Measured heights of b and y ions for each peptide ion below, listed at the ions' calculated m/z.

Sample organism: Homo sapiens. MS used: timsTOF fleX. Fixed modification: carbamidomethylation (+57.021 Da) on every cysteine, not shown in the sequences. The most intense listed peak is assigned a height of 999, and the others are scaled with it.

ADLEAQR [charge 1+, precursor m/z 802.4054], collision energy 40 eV
'374.215','816' "y_3"
'500.235','347' "b_5"
'503.257','224' "y_4"
'616.341','999' "y_5"
'731.368','805' "y_6"

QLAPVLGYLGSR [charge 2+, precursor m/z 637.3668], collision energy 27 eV
'242.150','864' "b_2"
'595.320','729' "y_5"
'652.341','635' "y_6"
'765.425','999' "y_7"
'961.547','932' "y_9"
'1032.584','675' "y_10"

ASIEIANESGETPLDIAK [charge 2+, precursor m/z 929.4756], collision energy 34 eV
'401.203','88' "b_4"
'446.261','999' "y_4"
'514.287','370' "b_5"
'585.324','40' "b_6"
'656.398','620' "y_6"
'699.367','158' "b_7"
'757.445','519' "y_7"
'828.410','282' "b_8"
'886.488','176' "y_8"
'915.442','480' "b_9"
'943.509','326' "y_9"
'1030.542','374' "y_10"
'1101.506','220' "b_11"
'1159.584','194' "y_11"
'1202.554','48' "b_12"
'1273.627','312' "y_12"
'1457.748','431' "y_14"
'1586.791','220' "y_15"
'1640.801','180' "b_16"

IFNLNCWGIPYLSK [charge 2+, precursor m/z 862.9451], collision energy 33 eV
'375.203','672' "b_3"
'607.345','369' "y_5"
'777.451','487' "y_7"
'948.440','319' "b_7"
'1005.461','462' "b_8"
'1237.603','999' "y_10"
'1350.688','344' "y_11"

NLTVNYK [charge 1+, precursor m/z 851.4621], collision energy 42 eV
'424.219','638' "y_3"
'523.287','872' "y_4"
'542.293','999' "b_5"
'624.335','436' "y_5"
'705.357','670' "b_6"
'737.419','733' "y_6"

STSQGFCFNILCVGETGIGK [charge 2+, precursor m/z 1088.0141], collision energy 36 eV
'374.240','999' "y_4"
'604.330','666' "y_6"
'661.352','343' "y_7"
'760.420','414' "y_8"
'920.451','515' "y_9"
'1033.535','565' "y_10"